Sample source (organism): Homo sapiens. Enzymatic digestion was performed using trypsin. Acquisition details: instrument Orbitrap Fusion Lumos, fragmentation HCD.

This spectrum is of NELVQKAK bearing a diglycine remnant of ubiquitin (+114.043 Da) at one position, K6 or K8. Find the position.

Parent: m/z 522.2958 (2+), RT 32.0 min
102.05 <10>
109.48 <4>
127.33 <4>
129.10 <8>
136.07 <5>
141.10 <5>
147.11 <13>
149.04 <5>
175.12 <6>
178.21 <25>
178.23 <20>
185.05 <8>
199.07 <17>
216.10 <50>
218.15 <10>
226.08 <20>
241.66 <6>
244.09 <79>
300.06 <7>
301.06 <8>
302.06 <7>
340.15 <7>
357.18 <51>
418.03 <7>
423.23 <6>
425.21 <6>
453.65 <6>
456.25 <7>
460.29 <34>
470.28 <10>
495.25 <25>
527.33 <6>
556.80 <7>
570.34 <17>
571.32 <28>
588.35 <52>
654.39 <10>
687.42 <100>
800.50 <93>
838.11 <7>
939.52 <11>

It sits on K6: NELVQK(gg)AK. K6, not K8, is consistent with y1+ at 147.11 and y2+ at 218.15.

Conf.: high, 99%
Fragment matches: immonium E (102.05), y1-H2O+ (129.10), y1+ (147.11), a2+ (216.10), y2+ (218.15), b2-H2O+ (226.08), b2+ (244.09), b3-NH3+ (340.15), b3+ (357.18), b4+ (456.25), y3+ (460.29), internal-VQK(gg) (470.28), y4-H2O+ (570.34), y4-NH3+ (571.32), y4+ (588.35), y5+ (687.42), y6+ (800.50)